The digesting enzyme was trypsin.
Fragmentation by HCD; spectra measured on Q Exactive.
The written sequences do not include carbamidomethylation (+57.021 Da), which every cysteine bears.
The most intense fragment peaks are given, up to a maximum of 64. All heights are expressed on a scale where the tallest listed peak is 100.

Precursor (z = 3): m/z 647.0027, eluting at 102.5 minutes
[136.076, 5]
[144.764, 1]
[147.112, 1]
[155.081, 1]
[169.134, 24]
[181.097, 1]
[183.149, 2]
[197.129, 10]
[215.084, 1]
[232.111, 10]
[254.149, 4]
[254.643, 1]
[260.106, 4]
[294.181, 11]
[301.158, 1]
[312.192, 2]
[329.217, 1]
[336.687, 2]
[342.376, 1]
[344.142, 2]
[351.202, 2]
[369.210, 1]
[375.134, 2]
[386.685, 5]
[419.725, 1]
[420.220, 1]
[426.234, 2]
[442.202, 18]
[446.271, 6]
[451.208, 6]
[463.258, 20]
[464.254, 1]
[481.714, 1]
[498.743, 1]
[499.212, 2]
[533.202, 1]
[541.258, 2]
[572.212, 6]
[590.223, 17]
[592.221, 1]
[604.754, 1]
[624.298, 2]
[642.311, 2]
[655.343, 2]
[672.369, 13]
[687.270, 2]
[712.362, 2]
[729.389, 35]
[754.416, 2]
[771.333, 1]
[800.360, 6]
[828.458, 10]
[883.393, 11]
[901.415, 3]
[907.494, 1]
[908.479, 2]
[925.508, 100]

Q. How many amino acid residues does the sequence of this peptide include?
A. 19 amino acid residues.

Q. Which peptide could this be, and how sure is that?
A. CVDTGGPITIPVGPETLGR (confidence 99%)

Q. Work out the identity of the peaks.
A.
  925.508 y9
  729.389 y7
  169.134 internal PV-CO
  463.258 y9^2
  590.223 b6
  672.369 y6
  294.181 internal PIT-H2O
  883.393 b9-H2O
  197.129 internal PV
  232.111 a2
  828.458 y8
  572.212 b6-H2O
  800.360 b8
  446.271 y4
  260.106 b2
  254.149 internal PVG
  901.415 b9
  336.687 y6^2
  687.270 b7
  351.202 internal PVGP
  655.343 y6-NH3
  375.134 b3
  908.479 y9-NH3
  712.362 y7-NH3
  312.192 internal PIT
  155.081 internal GP
  533.202 b5
  907.494 y9-H2O
  369.210 internal GPIT

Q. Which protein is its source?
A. ATP synthase subunit beta (NEMVEDRAFT_v1g230667, A7SPP0), residues 13 to 31.

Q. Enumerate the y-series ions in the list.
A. y4, y6, y7, y8 and y9.

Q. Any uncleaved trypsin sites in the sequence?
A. No missed sites.

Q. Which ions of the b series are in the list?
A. b2, b3, b5, b6, b7, b8 and b9.